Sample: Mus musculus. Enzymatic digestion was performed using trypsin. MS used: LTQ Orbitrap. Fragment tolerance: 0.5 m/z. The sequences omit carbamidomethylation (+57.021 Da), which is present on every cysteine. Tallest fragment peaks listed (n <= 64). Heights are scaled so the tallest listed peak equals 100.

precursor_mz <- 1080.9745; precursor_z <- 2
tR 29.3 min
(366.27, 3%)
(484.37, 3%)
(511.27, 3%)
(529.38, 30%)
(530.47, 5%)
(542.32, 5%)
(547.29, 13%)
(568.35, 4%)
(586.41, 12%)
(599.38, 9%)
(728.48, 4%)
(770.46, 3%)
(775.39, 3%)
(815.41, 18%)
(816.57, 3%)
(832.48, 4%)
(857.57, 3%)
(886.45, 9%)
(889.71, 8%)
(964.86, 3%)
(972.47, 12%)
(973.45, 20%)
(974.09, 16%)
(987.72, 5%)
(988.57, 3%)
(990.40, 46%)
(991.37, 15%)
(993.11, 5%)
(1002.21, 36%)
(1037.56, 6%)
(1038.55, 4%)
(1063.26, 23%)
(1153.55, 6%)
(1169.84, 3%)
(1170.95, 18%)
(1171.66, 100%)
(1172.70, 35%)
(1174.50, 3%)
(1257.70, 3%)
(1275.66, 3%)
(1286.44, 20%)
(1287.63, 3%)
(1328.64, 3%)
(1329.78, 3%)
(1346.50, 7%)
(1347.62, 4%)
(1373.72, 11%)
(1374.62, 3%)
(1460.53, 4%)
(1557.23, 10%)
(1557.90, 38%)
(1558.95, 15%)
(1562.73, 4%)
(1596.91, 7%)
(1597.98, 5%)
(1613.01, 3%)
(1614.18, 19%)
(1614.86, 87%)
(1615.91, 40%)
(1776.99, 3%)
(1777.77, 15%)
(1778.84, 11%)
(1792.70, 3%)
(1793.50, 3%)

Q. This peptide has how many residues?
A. The peptide has 22 residues.

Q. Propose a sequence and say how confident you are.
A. TGGPAYGPSSDPSTASETESEK(+6.02)
Confidence: confident

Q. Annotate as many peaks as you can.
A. 599.38 -> y5; 728.48 -> y6; 815.41 -> y7; 886.45 -> y8; 987.72 -> y9; 1171.66 -> y11; 1286.44 -> y12; 1373.72 -> y13; 1460.53 -> y14; 1557.90 -> y15; 1614.86 -> y16; 1777.77 -> y17; 889.71 -> y17(2+); 973.45 -> y19(2+); 1002.21 -> y20(2+); 547.29 -> b6; 990.40 -> b11; 1174.50 -> b13; 1275.66 -> b14; 1346.50 -> b15; 1562.73 -> b17; 1792.70 -> b19; 1153.55 -> y11-H2O; 1596.91 -> y16-H2O; 366.27 -> b5-H2O; 529.38 -> b6-H2O; 770.46 -> b9-H2O; 857.57 -> b10-H2O; 972.47 -> b11-H2O; 1257.70 -> b14-H2O; 1328.64 -> b15-H2O; 586.41 -> b7-H2O or y11(2+); 530.47 -> b6-H2O isotope; 816.57 -> y7 isotope; 988.57 -> y9 isotope; 991.37 -> b11 isotope; 1172.70 -> y11 isotope; 1287.63 -> y12 isotope; 1329.78 -> b15-H2O isotope; 1347.62 -> b15 isotope; 1374.62 -> y13 isotope; 1558.95 -> y15 isotope; 1597.98 -> y16-H2O isotope; 1615.91 -> y16 isotope; 1778.84 -> y17 isotope

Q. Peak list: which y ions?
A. y5, y6, y7, y8, y9, y11, y12, y13, y14, y15, y16, y17, y19 and y20.

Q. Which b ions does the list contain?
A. b6, b11, b13, b14, b15, b17 and b19.

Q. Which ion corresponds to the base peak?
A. Peak at m/z 1171.66, assigned y11: the last 11 residues (PSTASETESEK), charge 1+.